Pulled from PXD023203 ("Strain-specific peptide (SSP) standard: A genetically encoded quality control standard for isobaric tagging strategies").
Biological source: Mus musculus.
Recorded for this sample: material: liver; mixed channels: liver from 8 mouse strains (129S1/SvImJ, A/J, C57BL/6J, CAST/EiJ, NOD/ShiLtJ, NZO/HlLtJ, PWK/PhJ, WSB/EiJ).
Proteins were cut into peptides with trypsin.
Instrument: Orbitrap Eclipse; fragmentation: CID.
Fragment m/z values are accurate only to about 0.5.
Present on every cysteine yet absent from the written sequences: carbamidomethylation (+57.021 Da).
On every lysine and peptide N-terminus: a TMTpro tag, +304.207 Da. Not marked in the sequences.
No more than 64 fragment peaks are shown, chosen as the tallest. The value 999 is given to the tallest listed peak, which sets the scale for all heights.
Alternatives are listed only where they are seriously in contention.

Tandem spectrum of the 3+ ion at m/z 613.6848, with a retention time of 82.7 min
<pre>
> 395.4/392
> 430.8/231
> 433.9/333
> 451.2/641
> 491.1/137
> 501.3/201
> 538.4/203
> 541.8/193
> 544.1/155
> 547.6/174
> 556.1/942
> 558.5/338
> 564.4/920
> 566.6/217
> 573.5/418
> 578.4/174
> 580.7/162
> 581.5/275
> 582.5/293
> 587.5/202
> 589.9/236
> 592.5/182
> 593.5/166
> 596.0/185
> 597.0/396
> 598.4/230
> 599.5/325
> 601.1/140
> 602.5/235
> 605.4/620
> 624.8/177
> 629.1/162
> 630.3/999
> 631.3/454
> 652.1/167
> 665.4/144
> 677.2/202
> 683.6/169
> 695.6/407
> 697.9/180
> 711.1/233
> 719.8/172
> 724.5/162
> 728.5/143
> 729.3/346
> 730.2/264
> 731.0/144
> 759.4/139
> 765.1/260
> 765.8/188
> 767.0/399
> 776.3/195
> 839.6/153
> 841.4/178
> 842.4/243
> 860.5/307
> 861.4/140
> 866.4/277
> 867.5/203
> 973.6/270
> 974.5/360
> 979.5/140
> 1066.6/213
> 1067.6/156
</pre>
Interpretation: NQELALHVGVELGR (confident, 99%)
Calculated monoisotopic mass: 1838.0335 Da
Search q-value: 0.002
Neutral mass: 1838.033 Da
Residues whose order the peaks leave open: Q2-E3, L4-A5, E11-R14
Fragment annotation: y8^2 433.9; b7^2 556.1; y5 573.5; y11^2 582.5; b8^2 605.4; y6 630.3; y6+i 631.3; b10^2 683.6; y13^2 711.1; y7 729.3; b5-H2O 842.4; b5 860.5; b5+i 861.4; y8 866.4; b6 973.6; y9 979.5